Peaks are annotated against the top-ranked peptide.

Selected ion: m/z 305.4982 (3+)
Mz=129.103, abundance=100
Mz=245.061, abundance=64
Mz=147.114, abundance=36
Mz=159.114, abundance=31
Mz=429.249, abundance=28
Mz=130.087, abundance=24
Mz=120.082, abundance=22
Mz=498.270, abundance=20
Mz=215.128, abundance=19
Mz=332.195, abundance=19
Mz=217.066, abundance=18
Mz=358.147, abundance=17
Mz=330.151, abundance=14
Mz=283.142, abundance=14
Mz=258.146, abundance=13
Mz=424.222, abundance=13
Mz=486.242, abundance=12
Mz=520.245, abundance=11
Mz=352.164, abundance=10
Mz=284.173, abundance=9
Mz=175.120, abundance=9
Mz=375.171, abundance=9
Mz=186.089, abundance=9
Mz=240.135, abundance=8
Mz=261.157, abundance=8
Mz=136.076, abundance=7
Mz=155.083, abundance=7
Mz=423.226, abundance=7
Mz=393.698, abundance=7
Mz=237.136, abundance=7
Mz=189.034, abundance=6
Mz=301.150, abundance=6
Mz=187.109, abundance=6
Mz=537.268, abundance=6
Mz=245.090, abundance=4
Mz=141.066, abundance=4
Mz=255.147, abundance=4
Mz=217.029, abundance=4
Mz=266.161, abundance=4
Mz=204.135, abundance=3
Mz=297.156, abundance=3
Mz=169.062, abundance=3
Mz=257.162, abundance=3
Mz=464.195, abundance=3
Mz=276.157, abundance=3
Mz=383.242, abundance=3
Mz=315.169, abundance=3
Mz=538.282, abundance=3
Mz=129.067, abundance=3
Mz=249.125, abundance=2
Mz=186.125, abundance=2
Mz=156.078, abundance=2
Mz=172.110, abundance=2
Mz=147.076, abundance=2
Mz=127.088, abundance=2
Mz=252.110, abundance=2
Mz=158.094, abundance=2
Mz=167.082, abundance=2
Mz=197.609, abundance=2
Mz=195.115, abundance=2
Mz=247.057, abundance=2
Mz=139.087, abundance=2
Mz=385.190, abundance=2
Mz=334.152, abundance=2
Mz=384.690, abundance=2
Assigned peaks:
| m/z | ion |
|---|---|
| 147.114 | y1 +K |
| 332.195 | y3 +GQ |
| 429.249 | y4 +P |
| 215.128 | y4^2+ |
| 245.061 | b2 +M[Oxidation]D[Dehydrated] |
| 358.147 | b3 +L |
| 486.242 | b4 +K |
| 384.690 | b7^2+ +PGQ |
| 129.103 | y1-H2O |
| 130.087 | y1-NH3 |
| 257.162 | y2-H2O |
| 258.146 | y2-NH3 |
| 315.169 | y3-NH3 |
| 217.066 | a2 |
| 330.151 | a3 |
| 127.088 | internal-PG-CO |
| 155.083 | internal-PG |
| 158.094 | internal-GQ-CO |
| 186.089 | internal-GQ |
| 283.142 | internal-PGQ |
Putative peptide: M[Oxidation]D[Dehydrated]LKPGQK
Assignment confidence: high
Modifications: oxidation on M1 and dehydration on D2 | Mass error: +4.0 ppm | Matched intensity: 60% | Bond coverage: 5 of 7 | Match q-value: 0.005 | Measured neutral mass: 913.473 Da | Order taken from the database: M1-D2, G6-Q7

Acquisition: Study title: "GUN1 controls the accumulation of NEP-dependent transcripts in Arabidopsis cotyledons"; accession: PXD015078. Species: Arabidopsis thaliana. Sample conditions: strain: Col-0; genotype: wild type; material: seedlings (cotyledons); treatment: lincomycin; time: 6 days after sowing; extract: soluble protein fraction. The digesting enzyme was trypsin. The mass spectrometer used for acquisition was Q Exactive.